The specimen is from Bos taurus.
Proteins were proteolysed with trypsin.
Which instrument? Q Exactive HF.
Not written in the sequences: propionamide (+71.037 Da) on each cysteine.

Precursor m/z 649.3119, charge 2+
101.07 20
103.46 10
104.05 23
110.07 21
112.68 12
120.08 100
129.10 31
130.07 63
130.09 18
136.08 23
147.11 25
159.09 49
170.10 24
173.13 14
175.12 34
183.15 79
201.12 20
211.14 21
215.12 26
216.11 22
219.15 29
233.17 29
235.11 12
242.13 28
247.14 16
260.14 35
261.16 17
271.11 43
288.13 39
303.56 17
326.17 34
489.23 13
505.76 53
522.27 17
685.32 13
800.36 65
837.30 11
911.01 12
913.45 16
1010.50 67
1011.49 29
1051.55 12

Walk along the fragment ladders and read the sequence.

The 2+ precursor at m/z 649.3119 corresponds to a neutral mass of 1296.609 Da.

y series, C-terminal residue first, counted from water plus a proton (19.018):
y1 147.11: +128.09 = K
y2 261.16: +114.05 = N
y4 522.27: +261.11 = a gap consistent with F + N
y5 685.32: +163.05 = Y
y6 800.36: +115.04 = D
y7 913.45: +113.09 = L/I
y8 1010.50: +97.05 = P
What is left from the last y ion to MH+: 287.12 = a gap consistent with C(+71.04) + L/I, or T + W

Sequence with mass gaps: (287.12 Da)PLDY(261.11 Da)NK. I and L are not distinguished.

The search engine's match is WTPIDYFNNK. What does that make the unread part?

287.12 Da is WT, whose residues add up to 287.127.
261.11 Da is FN, whose residues add up to 261.111.
The peptide's calculated mass is 1296.614 Da.

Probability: 99%
Explained peaks:
147.11	y1+
261.16	y2+
522.27	y4+
685.32	y5+
800.36	y6+
913.45	y7+
1010.50	y8+
505.76	y8++
288.13	b2+
129.10	y1-H2O+
130.09	y1-NH3+
260.14	a2+
183.15	internal-PI-CO
211.14	internal-PI
326.17	internal-PID
120.08	imm(F)
136.08	imm(Y)
159.09	imm(W)